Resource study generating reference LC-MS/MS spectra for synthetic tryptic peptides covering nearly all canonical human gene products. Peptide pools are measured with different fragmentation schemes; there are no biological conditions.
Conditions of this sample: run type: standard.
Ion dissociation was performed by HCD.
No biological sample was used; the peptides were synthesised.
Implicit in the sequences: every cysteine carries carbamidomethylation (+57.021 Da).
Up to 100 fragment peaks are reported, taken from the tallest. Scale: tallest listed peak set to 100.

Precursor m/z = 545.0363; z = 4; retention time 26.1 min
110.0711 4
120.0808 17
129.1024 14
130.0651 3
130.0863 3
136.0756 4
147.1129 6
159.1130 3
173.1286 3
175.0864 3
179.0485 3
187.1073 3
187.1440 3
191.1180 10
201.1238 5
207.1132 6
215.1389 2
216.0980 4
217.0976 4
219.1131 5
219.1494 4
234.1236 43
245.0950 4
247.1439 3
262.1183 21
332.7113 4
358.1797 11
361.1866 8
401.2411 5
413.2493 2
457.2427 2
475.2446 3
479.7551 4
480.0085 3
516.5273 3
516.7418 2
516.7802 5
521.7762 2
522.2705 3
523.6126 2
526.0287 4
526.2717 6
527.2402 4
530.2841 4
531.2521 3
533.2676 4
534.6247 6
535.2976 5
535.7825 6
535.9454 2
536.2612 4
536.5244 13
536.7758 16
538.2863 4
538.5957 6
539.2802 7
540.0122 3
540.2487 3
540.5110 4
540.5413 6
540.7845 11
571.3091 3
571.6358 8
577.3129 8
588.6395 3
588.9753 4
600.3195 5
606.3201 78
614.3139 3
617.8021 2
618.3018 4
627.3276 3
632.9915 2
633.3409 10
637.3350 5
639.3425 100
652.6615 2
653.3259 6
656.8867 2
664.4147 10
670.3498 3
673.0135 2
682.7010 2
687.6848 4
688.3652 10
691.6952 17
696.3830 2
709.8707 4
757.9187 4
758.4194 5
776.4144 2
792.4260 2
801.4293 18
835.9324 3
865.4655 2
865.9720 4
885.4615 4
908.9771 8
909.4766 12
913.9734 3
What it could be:
- NFVSQSSDHVFKHPVHIAK (99%)
Elemental formula: C99H149N29O27
Monoisotopic mass: 2176.1178 Da
Precursor error: -0.8 ppm
Share of listed intensity explained: 60%
Peaks accounted for: 147.1129 [y1]; 664.4147 [y6]; 332.7113 [y6^2]; 401.2411 [y7^2]; 656.8867 [y11^2]; 757.9187 [y13^2]; 801.4293 [y14^2]; 534.6247 [y14^3]; 865.4655 [y15^2]; 577.3129 [y15^3]; 908.9771 [y16^2]; 606.3201 [y16^3]; 639.3425 [y17^3]; 688.3652 [y18^3]; 516.5273 [y18^4]; 262.1183 [b2]; 361.1866 [b3]; 129.1024 [y1-H2O]; 130.0863 [y1-NH3]; 201.1238 [y2-NH3]; 792.4260 [y14-H2O^2]; 245.0950 [b2-NH3]; 234.1236 [a2]; 540.7845 [prec-NH3^4]; 159.1130 [VS-CO internal]; 187.1073 [VS internal]; 216.0980 [SQ internal]; 219.1494 [FV-CO internal]; 247.1439 [FV internal]; 110.0711 [imm(H)]; 120.0808 [imm(F)]; 516.7802 [y18^4 13C]; 758.4194 [y13^2 13C]; 865.9720 [y15^2 13C]; 909.4766 [y16^2 13C]